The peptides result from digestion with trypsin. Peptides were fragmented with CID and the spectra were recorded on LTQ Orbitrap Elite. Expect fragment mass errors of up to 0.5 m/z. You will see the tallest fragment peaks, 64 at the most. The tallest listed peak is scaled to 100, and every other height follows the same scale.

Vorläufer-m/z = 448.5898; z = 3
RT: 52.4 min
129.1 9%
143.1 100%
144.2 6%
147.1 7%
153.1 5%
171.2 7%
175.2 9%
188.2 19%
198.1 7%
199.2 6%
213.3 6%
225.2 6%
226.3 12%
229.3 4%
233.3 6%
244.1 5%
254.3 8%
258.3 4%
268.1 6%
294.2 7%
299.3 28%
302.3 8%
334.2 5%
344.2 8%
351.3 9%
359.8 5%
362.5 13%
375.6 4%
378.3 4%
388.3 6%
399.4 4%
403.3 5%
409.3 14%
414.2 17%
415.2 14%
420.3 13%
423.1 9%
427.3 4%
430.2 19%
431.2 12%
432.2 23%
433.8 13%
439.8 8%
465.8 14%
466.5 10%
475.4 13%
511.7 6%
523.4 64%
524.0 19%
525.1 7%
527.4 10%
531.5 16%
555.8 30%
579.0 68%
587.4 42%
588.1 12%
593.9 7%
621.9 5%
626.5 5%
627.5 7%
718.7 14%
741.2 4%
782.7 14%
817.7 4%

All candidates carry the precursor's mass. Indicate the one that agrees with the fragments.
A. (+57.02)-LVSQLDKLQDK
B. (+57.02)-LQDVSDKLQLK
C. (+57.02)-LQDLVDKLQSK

(+57.02)-LQDLVDKLQSK, labeled C.

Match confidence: good, 85%
Peak assignments: 143.1 = a(1); 147.1 = y(1); 171.2 = b(1); 299.3 = b(2); 302.3 = y(5)^2; 359.8 = y(6)^2; 362.5 = y(3) or b(6)-H2O^2; 409.3 = y(7)^2; 414.2 = b(3); 465.8 = y(8)^2; 475.4 = y(4); 523.4 = y(9)^2; 527.4 = b(4); 555.8 = b(9)^2; 587.4 = y(10)^2; 626.5 = b(5); 718.7 = y(6); 817.7 = y(7)